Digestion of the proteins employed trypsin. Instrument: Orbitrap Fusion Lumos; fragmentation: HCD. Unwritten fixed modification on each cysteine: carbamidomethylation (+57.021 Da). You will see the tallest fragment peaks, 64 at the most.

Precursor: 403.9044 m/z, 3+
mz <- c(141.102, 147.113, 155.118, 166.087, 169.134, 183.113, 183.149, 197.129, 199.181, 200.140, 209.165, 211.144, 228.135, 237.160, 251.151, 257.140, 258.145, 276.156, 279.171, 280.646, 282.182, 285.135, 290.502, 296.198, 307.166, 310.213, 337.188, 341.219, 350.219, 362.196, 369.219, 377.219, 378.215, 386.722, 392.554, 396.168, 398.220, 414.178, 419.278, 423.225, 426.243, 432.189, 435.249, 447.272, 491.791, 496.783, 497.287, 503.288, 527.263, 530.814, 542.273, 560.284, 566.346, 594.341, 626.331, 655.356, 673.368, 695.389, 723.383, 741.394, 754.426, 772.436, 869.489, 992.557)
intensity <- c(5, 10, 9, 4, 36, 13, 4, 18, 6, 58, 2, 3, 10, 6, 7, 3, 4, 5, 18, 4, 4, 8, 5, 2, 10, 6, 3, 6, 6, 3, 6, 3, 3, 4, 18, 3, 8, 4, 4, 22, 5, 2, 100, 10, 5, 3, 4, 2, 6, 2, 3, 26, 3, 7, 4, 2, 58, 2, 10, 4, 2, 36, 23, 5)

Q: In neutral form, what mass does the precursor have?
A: The m/z less the proton mass (1.00728), all multiplied by 3, is 1208.691 Da.

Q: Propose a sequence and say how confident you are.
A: NLLPVLHFEK
Match confidence: near certain

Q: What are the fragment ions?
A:
mz,ion
147.113,y1
169.134,internal PV-CO
183.149,internal LP-CO
197.129,internal PV
200.140,a2
211.144,internal LP
228.135,b2
251.151,internal LH
257.140,internal HF-CO
258.145,y2-H2O
276.156,y2
280.646,y4++
285.135,internal HF
290.502,y7+++
310.213,internal LPV
337.188,y5++
341.219,b3
350.219,internal VLH
386.722,y6++
396.168,internal HFE-H2O
398.220,internal LHF
414.178,internal HFE
423.225,y3
426.243,y7-H2O++
435.249,y7++
447.272,internal PVLH
491.791,y8++
497.287,internal VLHF
527.263,internal LHFE
542.273,y4-H2O
560.284,y4
594.341,internal PVLHF
655.356,y5-H2O
673.368,y5
723.383,internal PVLHFE
754.426,y6-H2O
772.436,y6
869.489,y7